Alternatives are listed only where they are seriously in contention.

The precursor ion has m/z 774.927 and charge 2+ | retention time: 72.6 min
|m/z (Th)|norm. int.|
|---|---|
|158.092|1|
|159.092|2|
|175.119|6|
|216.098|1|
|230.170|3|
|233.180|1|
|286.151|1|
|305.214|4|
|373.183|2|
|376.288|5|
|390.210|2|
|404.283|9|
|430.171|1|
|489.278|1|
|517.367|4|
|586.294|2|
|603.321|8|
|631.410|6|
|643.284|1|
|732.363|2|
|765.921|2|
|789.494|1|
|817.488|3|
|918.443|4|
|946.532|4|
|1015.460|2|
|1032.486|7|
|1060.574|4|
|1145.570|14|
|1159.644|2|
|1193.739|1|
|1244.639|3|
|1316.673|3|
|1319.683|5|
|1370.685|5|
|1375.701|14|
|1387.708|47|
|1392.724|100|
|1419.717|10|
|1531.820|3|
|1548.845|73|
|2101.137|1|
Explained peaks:
175.119  y1 +R
390.210  y3 +SQ
489.278  y4 +V
603.321  y5 +N
732.363  y6 +E
918.443  y7 +W
1032.486  y8 +N
1145.570  y9 +I
404.283  b1 +[TMTpro]-V
517.367  b2 +I
631.410  b3 +N
817.488  b4 +W
946.532  b5 +E
1060.574  b6 +N
1159.644  b7 +V
158.092  y1-17
286.151  y2-17
373.183  y3-17
586.294  y5-17
1015.460  y8-17
376.288  a1
789.494  a4
765.921  precursor-18^2
1548.845  precursor
430.171  int. NWE
159.092  imm W
305.214  intact tag
Call: [TMTpro]-VINWENVSQR, probability 0.99
Mods: a TMTpro tag on the N-terminus
Molecular formula: C62[13C]7H110N18[15N]2O20
Cleavages seen: 8 of 9
Source protein: Superoxide dismutase [Mn], mitochondrial (Sod2, P07895)
Taxon: Rattus norvegicus
Neutral mass: 1547.839 Da
Peptide ends: one end was not made by the enzyme

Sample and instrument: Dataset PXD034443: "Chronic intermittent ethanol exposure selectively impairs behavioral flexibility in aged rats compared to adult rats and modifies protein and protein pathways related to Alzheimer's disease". Organism: Rattus norvegicus. The sample: material: hippocampus; time: young adult (8 weeks old at start); tmt mix: ethanol gavage and water gavage rats; fraction: 7. Digestion protease: trypsin. Run on Q Exactive HF.